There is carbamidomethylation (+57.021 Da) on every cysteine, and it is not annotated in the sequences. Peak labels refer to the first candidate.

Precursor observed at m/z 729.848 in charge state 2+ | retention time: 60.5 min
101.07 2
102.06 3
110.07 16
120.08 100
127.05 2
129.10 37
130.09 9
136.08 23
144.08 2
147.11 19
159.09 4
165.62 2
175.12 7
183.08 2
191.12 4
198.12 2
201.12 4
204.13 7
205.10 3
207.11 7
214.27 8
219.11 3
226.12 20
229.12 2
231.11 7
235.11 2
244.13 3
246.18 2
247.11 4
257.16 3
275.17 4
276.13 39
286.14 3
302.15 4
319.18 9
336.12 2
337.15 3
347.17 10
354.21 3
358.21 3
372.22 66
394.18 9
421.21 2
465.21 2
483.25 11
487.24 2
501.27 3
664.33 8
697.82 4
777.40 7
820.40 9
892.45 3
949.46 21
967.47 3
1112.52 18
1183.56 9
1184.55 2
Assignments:
y1 +K	147.11
y2 +Q	275.17
y3 +P	372.22
y4 +E	501.27
y5 +Y	664.33
y6 +I	777.40
y7 +D	892.45
y8 +G	949.46
y9 +Y	1112.52
y10 +A	1183.56
b3 +AGF	276.13
b4 +A	347.17
y1-H2O	129.10
y1-NH3	130.09
y2-H2O	257.16
y3-H2O	354.21
y4-H2O	483.25
a2	101.07
a4	319.18
int. FA-CO	191.12
int. PQ-CO	198.12
int. DI-CO	201.12
int. GF	205.10
int. FA	219.11
int. PQ	226.12
int. DI	229.12
int. GDI	286.14
int. YGD	336.12
imm(E)	102.06
imm(F)	120.08
imm(Y)	136.08
Peptide call: AGFAYGDIYEPQK
Probability correct: 99%
PTMs: none; Monoisotopic mass: 1457.6827 Da; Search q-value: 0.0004; From protein: F5/8 type C domain-containing protein (DPMN_003957, A0A9D4MPW6); Protein's organism: Dreissena polymorpha

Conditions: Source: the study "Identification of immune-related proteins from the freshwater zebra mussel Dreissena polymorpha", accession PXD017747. The sample was obtained from Dreissena polymorpha. Digestion: trypsin. Instrument: Q Exactive HF.